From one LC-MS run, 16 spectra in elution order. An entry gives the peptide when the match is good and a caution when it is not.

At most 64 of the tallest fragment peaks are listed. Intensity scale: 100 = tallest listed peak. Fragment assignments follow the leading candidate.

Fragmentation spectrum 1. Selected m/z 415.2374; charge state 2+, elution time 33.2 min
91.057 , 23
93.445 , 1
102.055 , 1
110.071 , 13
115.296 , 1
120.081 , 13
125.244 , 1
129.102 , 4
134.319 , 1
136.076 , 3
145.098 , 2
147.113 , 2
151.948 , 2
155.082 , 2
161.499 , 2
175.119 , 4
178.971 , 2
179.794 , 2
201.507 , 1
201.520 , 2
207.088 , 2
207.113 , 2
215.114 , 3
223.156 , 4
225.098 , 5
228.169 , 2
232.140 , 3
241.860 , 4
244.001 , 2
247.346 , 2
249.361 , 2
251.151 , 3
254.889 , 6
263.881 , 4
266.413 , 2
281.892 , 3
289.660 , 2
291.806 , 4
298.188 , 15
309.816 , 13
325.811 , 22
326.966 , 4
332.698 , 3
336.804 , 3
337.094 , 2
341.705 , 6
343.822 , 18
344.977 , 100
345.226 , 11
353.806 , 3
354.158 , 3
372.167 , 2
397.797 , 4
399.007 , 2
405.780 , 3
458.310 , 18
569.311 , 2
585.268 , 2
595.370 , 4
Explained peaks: {"y(1)": 175.119, "y(2)": 232.140, "y(3)": 345.226, "y(4)": 458.310, "y(5)": 595.370, "y(5)^2": 298.188, "y(6)^2": 341.705, "b(3)": 372.167, "y(2)-17": 215.114, "y(6)-18^2": 332.698, "b(3)-18": 354.158, "a(2)": 207.113, "immonium H": 110.071, "immonium F": 120.081}
Sequence: FSHIIGR - confident
Formula: C38H60N12O9
Theoretical neutral mass: 828.4606 Da
Share of listed intensity explained: 27%
Protein match: glutamate synthase (NADH) (PBANKA_1009500, A0A509AMP0)
Measured neutral mass: 828.460 Da

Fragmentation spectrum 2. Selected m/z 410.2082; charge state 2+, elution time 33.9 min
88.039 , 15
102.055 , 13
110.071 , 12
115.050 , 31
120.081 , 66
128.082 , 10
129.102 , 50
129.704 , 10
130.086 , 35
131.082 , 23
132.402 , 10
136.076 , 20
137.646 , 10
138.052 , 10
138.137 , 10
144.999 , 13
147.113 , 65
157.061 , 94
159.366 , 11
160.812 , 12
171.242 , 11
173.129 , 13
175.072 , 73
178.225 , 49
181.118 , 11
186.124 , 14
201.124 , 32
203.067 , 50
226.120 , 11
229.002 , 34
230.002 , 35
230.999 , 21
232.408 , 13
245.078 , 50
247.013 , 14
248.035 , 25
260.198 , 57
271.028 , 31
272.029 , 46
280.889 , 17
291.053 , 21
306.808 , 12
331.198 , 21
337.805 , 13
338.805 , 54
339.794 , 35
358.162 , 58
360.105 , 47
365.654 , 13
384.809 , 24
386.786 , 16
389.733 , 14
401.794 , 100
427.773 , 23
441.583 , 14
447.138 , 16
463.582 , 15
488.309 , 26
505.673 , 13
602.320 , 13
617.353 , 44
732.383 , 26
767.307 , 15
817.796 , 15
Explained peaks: {"y(1)": 147.113, "y(2)": 260.198, "y(4)": 488.309, "y(5)": 617.353, "y(6)": 732.383, "b(2)": 203.067, "b(4)": 447.138, "y(1)-18": 129.102, "y(1)-17": 130.086, "a(2)": 175.072, "int(EDI)": 358.162, "int(DED)": 360.105, "immonium D": 88.039, "immonium E": 102.055}
Sequence: SDEDIIK - confident
Formula: C34H58N8O15
Theoretical neutral mass: 818.4022 Da
Share of listed intensity explained: 32%
Measured neutral mass: 818.402 Da

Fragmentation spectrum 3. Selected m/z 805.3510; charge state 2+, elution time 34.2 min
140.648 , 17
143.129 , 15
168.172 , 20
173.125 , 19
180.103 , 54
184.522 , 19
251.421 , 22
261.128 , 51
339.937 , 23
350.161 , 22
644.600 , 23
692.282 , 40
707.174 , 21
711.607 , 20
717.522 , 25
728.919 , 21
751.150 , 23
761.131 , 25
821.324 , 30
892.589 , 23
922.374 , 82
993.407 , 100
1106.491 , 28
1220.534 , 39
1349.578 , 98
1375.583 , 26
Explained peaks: {"y(5)": 692.282, "y(6)": 821.324, "y(7)": 922.374, "y(8)": 993.407, "y(9)": 1106.491, "y(10)": 1220.534, "y(11)": 1349.578, "b(2)": 261.128}
Sequence: IM[Oxidation]ENLATENDC[Carbamidomethyl]QR - confident
Formula: C62H104N20O26S2
Theoretical neutral mass: 1608.6872 Da
Share of listed intensity explained: 53%
Protein match: Glideosome-associated connector (PBANKA_1137800, A0A509APX7)
Measured neutral mass: 1608.687 Da

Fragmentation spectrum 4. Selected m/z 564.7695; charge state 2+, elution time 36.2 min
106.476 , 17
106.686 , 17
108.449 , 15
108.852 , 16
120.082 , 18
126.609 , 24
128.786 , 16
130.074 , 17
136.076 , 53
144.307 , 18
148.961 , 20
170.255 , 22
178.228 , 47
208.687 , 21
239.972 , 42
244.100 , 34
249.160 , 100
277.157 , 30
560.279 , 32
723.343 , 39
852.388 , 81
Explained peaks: {"y(5)": 560.279, "y(6)": 723.343, "y(7)": 852.388, "b(2)": 277.157, "a(2)": 249.160, "immonium Y": 136.076}
Sequence: YIEYSPNSR - fairly confident
Formula: C50H73N13O17
Theoretical neutral mass: 1127.5247 Da
Share of listed intensity explained: 50%
Protein match: 26S proteasome regulatory subunit RPN2, putative (PBANKA_1329700, A0A509ANM5)
Measured neutral mass: 1127.524 Da

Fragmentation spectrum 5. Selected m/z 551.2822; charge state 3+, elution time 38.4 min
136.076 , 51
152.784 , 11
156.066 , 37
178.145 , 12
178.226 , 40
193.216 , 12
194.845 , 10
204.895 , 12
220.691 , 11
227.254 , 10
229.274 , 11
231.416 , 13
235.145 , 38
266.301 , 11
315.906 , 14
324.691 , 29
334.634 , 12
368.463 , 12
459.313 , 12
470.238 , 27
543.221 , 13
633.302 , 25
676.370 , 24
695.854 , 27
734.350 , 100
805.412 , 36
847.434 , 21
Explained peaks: {"y(4)": 470.238, "y(5)": 633.302, "y(6)": 734.350, "y(7)": 847.434, "b(6)": 676.370, "b(7)": 805.412, "a(2)": 235.145, "immonium Y": 136.076}
Sequence: YVKDGIEITYGHEK - fairly confident
Formula: C75H114N18O24
Theoretical neutral mass: 1650.8253 Da
Share of listed intensity explained: 51%
Protein match: DNA polymerase (PBANKA_0613200, A0A509AH41)
Measured neutral mass: 1650.825 Da

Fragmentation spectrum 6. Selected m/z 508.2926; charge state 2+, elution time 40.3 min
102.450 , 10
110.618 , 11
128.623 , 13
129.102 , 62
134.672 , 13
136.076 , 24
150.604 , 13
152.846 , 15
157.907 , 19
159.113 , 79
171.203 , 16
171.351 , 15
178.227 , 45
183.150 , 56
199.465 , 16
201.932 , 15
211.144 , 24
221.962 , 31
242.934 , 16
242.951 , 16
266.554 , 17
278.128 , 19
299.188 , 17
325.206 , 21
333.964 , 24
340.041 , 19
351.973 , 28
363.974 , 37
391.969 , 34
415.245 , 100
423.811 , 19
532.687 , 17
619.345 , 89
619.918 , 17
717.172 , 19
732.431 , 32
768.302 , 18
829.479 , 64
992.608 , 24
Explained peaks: {"y(6)": 619.345, "y(7)": 732.431, "y(8)": 829.479, "y(8)^2": 415.245, "y(1)-18": 129.102, "a(2)": 159.113}
Sequence: SVPISQIGSK - fairly confident
Formula: C44H78N12O15
Theoretical neutral mass: 1014.5710 Da
Share of listed intensity explained: 38%
Protein match: Translational activator GCN1, putative (PBANKA_1403800, A0A509ARV0)
Measured neutral mass: 1014.571 Da

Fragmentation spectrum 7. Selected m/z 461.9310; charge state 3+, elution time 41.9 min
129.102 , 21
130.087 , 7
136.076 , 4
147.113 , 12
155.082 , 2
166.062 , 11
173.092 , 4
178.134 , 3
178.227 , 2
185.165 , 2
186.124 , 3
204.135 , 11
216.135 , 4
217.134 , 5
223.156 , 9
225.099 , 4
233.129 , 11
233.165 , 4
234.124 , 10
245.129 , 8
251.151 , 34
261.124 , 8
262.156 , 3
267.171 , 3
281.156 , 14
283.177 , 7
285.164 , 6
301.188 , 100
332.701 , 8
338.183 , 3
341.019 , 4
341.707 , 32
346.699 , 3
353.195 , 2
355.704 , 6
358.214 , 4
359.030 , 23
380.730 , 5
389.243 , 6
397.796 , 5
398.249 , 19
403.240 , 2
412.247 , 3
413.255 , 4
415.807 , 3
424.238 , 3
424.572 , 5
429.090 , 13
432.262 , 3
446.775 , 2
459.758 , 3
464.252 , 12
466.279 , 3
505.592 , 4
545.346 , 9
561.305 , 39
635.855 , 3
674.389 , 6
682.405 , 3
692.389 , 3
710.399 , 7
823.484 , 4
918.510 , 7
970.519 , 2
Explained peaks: {"y(1)": 147.113, "y(2)": 204.135, "y(3)": 301.188, "y(4)": 464.252, "y(5)": 561.305, "y(5)^2": 281.156, "y(6)": 674.389, "y(8)": 918.510, "y(8)^2": 459.758, "y(11)^2": 635.855, "y(11)^3": 424.238, "b(2)": 251.151, "b(3)": 338.183, "b(4)": 466.279, "b(6)": 710.399, "b(6)^2": 355.704, "b(7)": 823.484, "b(7)^2": 412.247, "y(1)-18": 129.102, "y(1)-17": 130.087, "y(2)-18": 186.124, "y(3)-18": 283.177, "b(6)-18": 692.389, "b(6)-18^2": 346.699, "b(7)-18^2": 403.240, "a(2)": 223.156, "a(6)": 682.405, "int(PG)": 155.082, "int(SK)": 216.135, "int(PF-28)": 217.134, "int(HS)": 225.099, "int(PY-28)": 233.129, "int(PF)": 245.129, "int(PY)": 261.124, "int(HSK)": 353.195, "int(PFL)": 358.214, "immonium Y": 136.076, "y(11)^3 13C": 424.572}
Sequence: LHSKPFLPYPGK - confident
Formula: C68H102N16O15
Theoretical neutral mass: 1382.7711 Da
Share of listed intensity explained: 67%
Protein match: Protein phosphatase PPM11, putative (PBANKA_0607400, A0A509AJ02)
Measured neutral mass: 1382.771 Da

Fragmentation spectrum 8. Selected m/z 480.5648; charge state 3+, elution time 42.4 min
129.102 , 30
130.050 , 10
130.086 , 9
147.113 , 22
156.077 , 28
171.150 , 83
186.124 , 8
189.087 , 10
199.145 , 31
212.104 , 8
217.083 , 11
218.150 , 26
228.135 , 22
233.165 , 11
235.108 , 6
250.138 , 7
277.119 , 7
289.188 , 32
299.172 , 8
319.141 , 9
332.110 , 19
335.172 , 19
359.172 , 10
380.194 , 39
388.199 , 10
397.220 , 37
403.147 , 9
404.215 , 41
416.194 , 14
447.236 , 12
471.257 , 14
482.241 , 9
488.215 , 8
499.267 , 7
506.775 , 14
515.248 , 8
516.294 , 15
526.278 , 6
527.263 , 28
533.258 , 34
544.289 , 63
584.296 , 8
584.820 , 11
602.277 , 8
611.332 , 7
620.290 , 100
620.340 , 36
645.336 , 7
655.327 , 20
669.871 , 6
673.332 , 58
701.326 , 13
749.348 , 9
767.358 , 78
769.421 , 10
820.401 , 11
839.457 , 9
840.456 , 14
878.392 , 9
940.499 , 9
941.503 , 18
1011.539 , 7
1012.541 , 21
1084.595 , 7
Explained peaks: {"y(1)": 147.113, "y(2)": 218.150, "y(3)": 289.188, "y(4)": 404.215, "y(5)": 533.258, "y(6)": 620.290, "y(7)": 767.358, "b(2)": 186.124, "b(4)": 397.220, "b(5)": 544.289, "b(6)": 673.332, "b(7)": 820.401, "y(1)-18": 129.102, "y(1)-17": 130.086, "y(5)-18": 515.248, "y(6)-18": 602.277, "y(7)-18": 749.348, "y(8)-18": 878.392, "b(4)-17": 380.194, "b(5)-18": 526.278, "b(5)-17": 527.263, "b(6)-18": 655.327, "a(5)": 516.294, "a(6)": 645.336, "int(SE-28)": 189.087, "int(PN)": 212.104, "int(SE)": 217.083, "int(FS)": 235.108, "int(FE)": 277.119, "int(SED)": 332.110, "int(PNF)": 359.172, "int(SEDA)": 403.147, "int(GPNF)": 416.194, "int(PNFE)": 488.215}
Sequence: KGPNFEFSEDAAK - confident
Formula: C64H94N16O22
Theoretical neutral mass: 1438.6729 Da
Share of listed intensity explained: 63%
Protein match: LCCL domain-containing protein (PBANKA_1035200, A0A509ANB6)
Measured neutral mass: 1438.673 Da
Further peaks fit a co-eluting peptide: VVAGVATALAHKYH (3+, m/z 479.60): y(1) 156.077, b(2) 199.145, y(2) 319.141, y(3) 447.236, y(4) 584.296, y(7) 839.457, y(8) 940.499, y(9) 1011.539

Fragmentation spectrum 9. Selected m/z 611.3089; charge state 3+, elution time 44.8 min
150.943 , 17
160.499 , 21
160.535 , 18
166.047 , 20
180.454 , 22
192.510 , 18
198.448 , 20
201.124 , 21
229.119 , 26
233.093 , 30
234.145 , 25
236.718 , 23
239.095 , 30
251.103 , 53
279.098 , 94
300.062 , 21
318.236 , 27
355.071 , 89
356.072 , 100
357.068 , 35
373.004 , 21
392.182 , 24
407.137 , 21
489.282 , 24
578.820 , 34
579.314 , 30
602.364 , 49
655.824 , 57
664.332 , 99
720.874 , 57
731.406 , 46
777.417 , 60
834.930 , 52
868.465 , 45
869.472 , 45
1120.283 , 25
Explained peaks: {"y(4)": 489.282, "y(5)": 602.364, "y(6)": 731.406, "y(7)": 868.465, "y(11)^2": 664.332, "y(12)^2": 720.874, "y(13)^2": 777.417, "y(14)^2": 834.930, "b(2)": 279.098, "b(3)": 392.182, "y(11)-17^2": 655.824, "a(2)": 251.103, "int(DL-28)": 201.124, "int(DL)": 229.119, "y(7) 13C": 869.472}
Sequence: YDLLC[Carbamidomethyl]GNKHELINSR - confident
Formula: C78H126N24O25S
Theoretical neutral mass: 1830.9047 Da
Share of listed intensity explained: 54%
Protein match: LCCL domain-containing protein, putative (PBANKA_0204500, A0A509AF04)
Measured neutral mass: 1830.905 Da

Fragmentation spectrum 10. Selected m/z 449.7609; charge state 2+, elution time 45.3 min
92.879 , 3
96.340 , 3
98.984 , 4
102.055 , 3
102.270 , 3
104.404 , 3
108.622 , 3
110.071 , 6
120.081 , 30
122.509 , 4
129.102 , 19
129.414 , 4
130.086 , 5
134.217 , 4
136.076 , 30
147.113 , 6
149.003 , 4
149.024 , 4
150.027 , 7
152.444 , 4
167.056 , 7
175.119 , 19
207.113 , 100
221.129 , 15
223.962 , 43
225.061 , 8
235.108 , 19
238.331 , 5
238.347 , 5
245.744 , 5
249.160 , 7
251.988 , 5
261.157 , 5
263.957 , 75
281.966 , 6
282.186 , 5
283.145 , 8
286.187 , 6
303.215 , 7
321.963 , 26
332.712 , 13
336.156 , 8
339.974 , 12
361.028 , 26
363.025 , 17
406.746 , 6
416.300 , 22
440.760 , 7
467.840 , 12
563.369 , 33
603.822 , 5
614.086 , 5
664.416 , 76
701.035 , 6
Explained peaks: {"y(1)": 175.119, "y(2)": 303.215, "y(3)": 416.300, "y(4)": 563.369, "y(4)^2": 282.186, "y(5)": 664.416, "y(5)^2": 332.712, "b(2)": 235.108, "b(3)": 336.156, "y(2)-17": 286.187, "a(2)": 207.113, "p-18^2": 440.760, "immonium F": 120.081}
Sequence: SFTFLKR - fairly confident
Formula: C43H67N11O10
Theoretical neutral mass: 897.5072 Da
Share of listed intensity explained: 45%
Protein match: LCCL domain-containing protein (PBANKA_1035200, A0A509ANB6)
Measured neutral mass: 897.507 Da

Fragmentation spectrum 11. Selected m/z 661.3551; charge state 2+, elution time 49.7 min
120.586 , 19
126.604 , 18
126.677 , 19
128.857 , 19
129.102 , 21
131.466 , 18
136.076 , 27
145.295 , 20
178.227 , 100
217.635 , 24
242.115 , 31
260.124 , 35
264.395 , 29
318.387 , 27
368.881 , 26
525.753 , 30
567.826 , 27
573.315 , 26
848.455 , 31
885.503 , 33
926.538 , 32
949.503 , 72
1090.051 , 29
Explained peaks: {"y(7)": 848.455, "y(8)": 949.503, "b(3)": 260.124, "y(1)-18": 129.102, "y(8)-64": 885.503, "y(10)-18^2": 573.315, "b(3)-18": 242.115}
Sequence: TGTLTENVM[Oxidation]VLK - fairly confident
Formula: C56H100N14O20S
Theoretical neutral mass: 1320.6959 Da
Share of listed intensity explained: 35%
Protein match: Phospholipid-transporting ATPase, putative (PBANKA_1438300, A0A509B0P7)
Measured neutral mass: 1320.696 Da

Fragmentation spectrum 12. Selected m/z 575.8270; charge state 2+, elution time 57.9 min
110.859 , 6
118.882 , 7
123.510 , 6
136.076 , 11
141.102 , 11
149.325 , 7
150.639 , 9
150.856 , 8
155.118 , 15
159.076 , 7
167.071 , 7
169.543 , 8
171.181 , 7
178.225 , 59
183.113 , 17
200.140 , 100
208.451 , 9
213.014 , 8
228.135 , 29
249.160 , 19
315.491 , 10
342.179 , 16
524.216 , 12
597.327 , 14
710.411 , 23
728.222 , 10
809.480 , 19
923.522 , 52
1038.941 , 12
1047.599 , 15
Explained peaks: {"y(5)": 597.327, "y(6)": 710.411, "y(7)": 809.480, "y(8)": 923.522, "b(2)": 228.135, "b(3)": 342.179, "a(2)": 200.140, "immonium Y": 136.076}
Sequence: NINVISYVTK - fairly confident
Formula: C52H87N13O16
Theoretical neutral mass: 1149.6394 Da
Share of listed intensity explained: 50%
Protein match: E1 ubiquitin-activating enzyme (PBANKA_1440700, A0A509AV22)
Measured neutral mass: 1149.639 Da

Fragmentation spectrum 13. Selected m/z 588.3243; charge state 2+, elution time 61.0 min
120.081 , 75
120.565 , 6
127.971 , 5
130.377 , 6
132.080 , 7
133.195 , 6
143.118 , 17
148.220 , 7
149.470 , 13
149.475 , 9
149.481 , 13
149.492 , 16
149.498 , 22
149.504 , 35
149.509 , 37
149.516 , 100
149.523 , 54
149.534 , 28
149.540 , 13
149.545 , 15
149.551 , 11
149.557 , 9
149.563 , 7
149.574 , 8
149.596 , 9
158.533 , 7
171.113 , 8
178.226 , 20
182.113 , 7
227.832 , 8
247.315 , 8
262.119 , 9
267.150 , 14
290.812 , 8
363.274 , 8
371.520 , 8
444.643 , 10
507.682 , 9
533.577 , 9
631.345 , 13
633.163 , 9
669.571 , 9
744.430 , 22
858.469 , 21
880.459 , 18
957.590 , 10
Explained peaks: {"y(5)": 631.345, "y(6)": 744.430, "y(7)": 858.469, "b(2)": 171.113, "a(2)": 143.118, "immonium F": 120.081}
Sequence: GLFNLEQNIK - fairly confident
Formula: C53H86N14O16
Theoretical neutral mass: 1174.6346 Da
Share of listed intensity explained: 20%
Protein match: Uncharacterized protein (PBANKA_1461600, A0A509ARI5)
Measured neutral mass: 1174.634 Da

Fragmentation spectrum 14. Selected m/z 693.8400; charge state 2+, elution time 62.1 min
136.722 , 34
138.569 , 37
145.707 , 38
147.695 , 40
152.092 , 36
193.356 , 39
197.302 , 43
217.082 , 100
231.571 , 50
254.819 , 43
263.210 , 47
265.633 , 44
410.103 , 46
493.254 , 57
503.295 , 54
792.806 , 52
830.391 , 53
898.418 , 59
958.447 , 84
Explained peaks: {"y(6)": 830.391, "y(7)": 958.447, "b(2)": 217.082}
Sequence: SEVLQFFM[Oxidation]QNK - fairly confident
Formula: C62H95N15O19S
Theoretical neutral mass: 1385.6649 Da
Share of listed intensity explained: 25%
Protein match: Uncharacterized protein (PBANKA_0804700, A0A509ANA5)
Measured neutral mass: 1385.665 Da

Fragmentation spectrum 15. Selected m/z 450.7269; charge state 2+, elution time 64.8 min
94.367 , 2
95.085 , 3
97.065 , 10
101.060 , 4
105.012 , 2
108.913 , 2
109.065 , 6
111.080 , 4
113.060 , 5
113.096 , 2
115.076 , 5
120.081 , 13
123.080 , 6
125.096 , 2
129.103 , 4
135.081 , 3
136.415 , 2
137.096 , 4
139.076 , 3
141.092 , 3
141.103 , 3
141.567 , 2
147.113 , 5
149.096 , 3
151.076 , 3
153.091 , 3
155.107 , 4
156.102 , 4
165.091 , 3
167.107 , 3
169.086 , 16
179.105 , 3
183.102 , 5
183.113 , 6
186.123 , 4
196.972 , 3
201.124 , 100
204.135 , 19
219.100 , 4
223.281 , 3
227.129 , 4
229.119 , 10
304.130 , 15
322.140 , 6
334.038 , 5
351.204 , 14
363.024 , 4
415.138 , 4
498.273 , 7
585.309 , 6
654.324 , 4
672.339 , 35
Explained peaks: {"y(1)": 147.113, "y(2)": 204.135, "y(3)": 351.204, "y(4)": 498.273, "y(5)": 585.309, "y(6)": 672.339, "b(2)": 229.119, "y(1)-18": 129.103, "y(2)-18": 186.123, "y(6)-18": 654.324, "a(2)": 201.124, "int(SSF-18)": 304.130, "int(SSF)": 322.140, "immonium F": 120.081}
Sequence: DLSSFFGK - confident
Formula: C42H61N9O13
Theoretical neutral mass: 899.4389 Da
Share of listed intensity explained: 62%
Protein match: Dynein heavy chain, putative (PBANKA_0925400, A0A509AM69)
Measured neutral mass: 899.439 Da

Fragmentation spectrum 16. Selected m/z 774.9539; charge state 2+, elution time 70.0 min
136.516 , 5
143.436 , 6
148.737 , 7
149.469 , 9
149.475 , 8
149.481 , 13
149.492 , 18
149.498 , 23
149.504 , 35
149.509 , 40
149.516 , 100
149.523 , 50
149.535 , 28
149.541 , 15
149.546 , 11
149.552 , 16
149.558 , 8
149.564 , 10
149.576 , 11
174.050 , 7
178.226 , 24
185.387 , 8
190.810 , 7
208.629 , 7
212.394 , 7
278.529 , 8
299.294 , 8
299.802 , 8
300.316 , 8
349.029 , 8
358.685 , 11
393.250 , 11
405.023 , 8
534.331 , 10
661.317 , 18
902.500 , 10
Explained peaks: {"y(6)": 661.317, "y(8)": 902.500, "b(5)": 534.331}
Sequence: [Gln->pyro-Glu]-QPIVIILKPSDTNK - tentative
Measured neutral mass: 1547.893 Da

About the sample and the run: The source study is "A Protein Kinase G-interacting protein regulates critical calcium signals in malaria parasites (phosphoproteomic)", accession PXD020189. The biological source of the sample is Plasmodium berghei ANKA. The study examines how the cGMP-dependent protein kinase PKG controls calcium signals in malaria parasites through its partner protein ICM1. Phosphoproteomic analysis in Plasmodium berghei gametocytes maps a densely phosphorylated ICM1 region whose phosphorylation depends on PKG activity. Proteins separated by SDS-PAGE, 180-220 kDa band excised, in-gel trypsin digestion, TiO2 then Fe-NTA phosphopeptide enrichment; nanoLC C18 90 min gradient, Orbitrap Fusion Lumos DDA with HCD. Experimental condition: strain: ANKA. For digestion, trypsin was used. The data come from Orbitrap Fusion Lumos.